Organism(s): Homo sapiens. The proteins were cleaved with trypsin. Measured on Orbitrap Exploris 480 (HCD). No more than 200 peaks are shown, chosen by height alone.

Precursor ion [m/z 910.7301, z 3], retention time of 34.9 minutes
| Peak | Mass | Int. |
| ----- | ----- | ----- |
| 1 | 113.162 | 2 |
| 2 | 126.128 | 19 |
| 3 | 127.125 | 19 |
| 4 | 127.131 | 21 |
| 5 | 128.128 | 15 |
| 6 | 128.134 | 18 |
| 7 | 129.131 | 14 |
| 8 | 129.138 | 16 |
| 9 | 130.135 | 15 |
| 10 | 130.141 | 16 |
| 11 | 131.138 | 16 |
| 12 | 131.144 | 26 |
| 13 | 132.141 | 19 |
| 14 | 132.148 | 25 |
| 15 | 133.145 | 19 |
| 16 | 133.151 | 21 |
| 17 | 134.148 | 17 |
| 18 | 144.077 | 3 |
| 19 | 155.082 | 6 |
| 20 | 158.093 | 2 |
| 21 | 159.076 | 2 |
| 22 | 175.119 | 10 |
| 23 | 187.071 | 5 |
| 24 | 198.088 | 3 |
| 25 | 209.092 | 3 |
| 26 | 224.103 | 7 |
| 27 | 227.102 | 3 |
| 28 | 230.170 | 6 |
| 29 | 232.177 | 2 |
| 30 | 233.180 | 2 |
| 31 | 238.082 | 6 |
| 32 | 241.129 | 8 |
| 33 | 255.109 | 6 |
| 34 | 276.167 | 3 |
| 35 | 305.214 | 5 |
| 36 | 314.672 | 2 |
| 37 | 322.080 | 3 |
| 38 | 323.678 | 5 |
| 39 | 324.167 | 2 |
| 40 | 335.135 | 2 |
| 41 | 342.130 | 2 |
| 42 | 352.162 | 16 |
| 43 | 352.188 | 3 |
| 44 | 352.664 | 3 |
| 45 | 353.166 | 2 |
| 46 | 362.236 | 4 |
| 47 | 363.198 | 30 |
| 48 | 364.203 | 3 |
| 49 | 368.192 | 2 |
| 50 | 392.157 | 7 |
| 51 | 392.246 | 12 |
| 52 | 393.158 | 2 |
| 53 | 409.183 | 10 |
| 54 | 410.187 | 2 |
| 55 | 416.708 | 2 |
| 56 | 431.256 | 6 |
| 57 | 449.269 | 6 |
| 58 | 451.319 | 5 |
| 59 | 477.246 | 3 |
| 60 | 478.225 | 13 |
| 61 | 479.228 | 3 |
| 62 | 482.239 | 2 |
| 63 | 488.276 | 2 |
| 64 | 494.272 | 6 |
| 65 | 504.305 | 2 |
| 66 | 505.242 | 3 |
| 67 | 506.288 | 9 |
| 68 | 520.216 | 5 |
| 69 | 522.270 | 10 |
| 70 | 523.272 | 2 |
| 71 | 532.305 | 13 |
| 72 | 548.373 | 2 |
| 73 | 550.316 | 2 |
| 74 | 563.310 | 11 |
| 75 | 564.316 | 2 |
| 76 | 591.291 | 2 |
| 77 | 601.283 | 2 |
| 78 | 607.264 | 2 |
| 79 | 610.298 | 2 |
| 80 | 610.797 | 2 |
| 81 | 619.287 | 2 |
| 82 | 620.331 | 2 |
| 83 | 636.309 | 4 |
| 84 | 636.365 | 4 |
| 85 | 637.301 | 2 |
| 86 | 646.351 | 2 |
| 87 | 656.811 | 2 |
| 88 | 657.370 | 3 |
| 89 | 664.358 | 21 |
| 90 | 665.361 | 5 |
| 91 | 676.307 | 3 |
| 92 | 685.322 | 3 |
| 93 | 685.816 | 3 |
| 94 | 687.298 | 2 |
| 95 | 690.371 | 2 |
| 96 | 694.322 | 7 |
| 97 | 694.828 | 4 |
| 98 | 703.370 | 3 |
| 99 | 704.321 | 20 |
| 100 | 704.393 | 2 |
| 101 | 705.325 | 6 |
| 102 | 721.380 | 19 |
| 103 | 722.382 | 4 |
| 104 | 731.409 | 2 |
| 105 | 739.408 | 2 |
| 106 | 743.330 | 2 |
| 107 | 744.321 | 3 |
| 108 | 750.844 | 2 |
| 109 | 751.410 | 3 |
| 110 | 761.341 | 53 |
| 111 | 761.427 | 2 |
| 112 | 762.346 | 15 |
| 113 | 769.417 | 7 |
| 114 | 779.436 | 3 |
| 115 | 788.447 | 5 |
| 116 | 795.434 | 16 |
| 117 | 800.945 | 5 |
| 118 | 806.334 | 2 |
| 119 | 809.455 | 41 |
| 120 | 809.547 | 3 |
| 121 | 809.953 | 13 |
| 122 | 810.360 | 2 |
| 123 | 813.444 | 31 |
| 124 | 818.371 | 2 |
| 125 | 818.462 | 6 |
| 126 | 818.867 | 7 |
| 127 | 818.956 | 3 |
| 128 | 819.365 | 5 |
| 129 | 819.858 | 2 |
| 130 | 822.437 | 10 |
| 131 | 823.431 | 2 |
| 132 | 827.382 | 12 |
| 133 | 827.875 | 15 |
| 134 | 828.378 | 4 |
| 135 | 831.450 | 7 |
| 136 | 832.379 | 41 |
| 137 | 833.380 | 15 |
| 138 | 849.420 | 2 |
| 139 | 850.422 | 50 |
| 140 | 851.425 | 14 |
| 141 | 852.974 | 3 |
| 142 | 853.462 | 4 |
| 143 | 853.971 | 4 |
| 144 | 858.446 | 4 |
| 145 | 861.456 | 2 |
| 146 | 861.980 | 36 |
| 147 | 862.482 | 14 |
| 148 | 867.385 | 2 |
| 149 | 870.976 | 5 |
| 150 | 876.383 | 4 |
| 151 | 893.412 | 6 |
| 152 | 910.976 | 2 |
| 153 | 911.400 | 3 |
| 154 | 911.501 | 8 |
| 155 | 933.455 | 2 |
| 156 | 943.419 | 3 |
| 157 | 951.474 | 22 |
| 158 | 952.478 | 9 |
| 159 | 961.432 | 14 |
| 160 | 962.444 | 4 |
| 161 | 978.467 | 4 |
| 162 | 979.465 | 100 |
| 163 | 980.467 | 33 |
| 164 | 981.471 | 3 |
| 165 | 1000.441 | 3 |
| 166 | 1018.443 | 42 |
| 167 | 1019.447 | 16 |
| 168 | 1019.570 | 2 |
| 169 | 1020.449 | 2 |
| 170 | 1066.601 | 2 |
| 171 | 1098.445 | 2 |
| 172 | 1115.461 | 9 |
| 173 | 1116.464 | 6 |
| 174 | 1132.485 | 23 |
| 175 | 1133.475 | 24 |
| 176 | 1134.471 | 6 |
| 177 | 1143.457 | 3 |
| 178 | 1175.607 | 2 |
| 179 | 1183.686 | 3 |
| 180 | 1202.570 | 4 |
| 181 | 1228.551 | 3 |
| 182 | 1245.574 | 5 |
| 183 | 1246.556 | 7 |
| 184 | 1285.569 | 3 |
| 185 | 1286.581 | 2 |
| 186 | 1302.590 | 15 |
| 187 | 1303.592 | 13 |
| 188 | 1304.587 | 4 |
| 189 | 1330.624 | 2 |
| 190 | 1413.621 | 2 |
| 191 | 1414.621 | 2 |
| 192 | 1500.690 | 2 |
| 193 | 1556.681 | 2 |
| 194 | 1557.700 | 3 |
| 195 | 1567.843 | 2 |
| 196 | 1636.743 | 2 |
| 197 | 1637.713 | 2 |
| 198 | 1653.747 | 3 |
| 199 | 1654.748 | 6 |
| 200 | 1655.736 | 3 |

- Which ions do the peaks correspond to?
  126.128 -> tag reporter, 127.125 -> tag reporter, 127.131 -> tag reporter, 128.128 -> tag reporter, 128.134 -> tag reporter, 129.131 -> tag reporter, 129.138 -> tag reporter, 130.135 -> tag reporter, 130.141 -> tag reporter, 131.138 -> tag reporter, 131.144 -> tag reporter, 132.141 -> tag reporter, 132.148 -> tag reporter, 133.145 -> tag reporter, 133.151 -> tag reporter, 134.148 -> tag reporter, 155.082 -> internal PG, 158.093 -> y1-NH3, 159.076 -> internal GT, 175.119 -> y1, 187.071 -> internal GE, 209.092 -> internal EP-H2O, 227.102 -> internal EP, 276.167 -> y2, 305.214 -> cleaved tag, 322.080 -> internal PGS(ph), 342.130 -> internal PED, 363.198 -> y3, 364.203 -> y3 isotope, 392.246 -> b1, 431.256 -> b2-H2O, 449.269 -> b2, 478.225 -> y4, 479.228 -> y4 isotope, 488.276 -> b3-H2O, 506.288 -> b3, 563.310 -> b4, 564.316 -> b4 isotope, 607.264 -> y5, 636.365 -> a5, 646.351 -> b5-H2O, 664.358 -> b5, 665.361 -> b5 isotope, 687.298 -> y6-NH3, 703.370 -> b6-H2O, 704.321 -> y6, 705.325 -> y6 isotope, 721.380 -> b6, 722.382 -> b6 isotope, 743.330 -> y7-H2O, 744.321 -> y7-NH3, 761.341 -> y7, 762.346 -> y7 isotope, 827.382 -> y17-H3PO4++, 832.379 -> y8, 833.380 -> y8 isotope, 850.422 -> b7, 851.425 -> b7 isotope, 943.419 -> y9-H2O, 951.474 -> a8, 952.478 -> a8 isotope, 979.465 -> b8, 980.467 -> b8 isotope, 981.471 -> b8 2nd isotope, 1000.441 -> y10-H2O, 1018.443 -> y10, 1019.447 -> y10 isotope, 1020.449 -> y10 2nd isotope, 1115.461 -> y11-NH3, 1116.464 -> y11-NH3 isotope, 1132.485 -> y11, 1202.570 -> b11-H3PO4, 1228.551 -> y12-NH3, 1245.574 -> y12, 1285.569 -> y13-NH3, 1286.581 -> y13-NH3 isotope, 1302.590 -> y13, 1303.592 -> y13 isotope, 1304.587 -> y13 2nd isotope, 1330.624 -> b12-H3PO4, 1413.621 -> y14-NH3, 1414.621 -> y14-NH3 isotope, 1556.681 -> y16-H3PO4, 1653.747 -> y17-H3PO4, 1654.748 -> y17-H3PO4 isotope

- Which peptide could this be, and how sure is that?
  {"(tmtpro)-SGGGTGEEPGS(ph)QGLNGEAGPEDSTR": 0.99}

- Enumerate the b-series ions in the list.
  b1, b2, b3, b4, b5, b6, b7 and b8.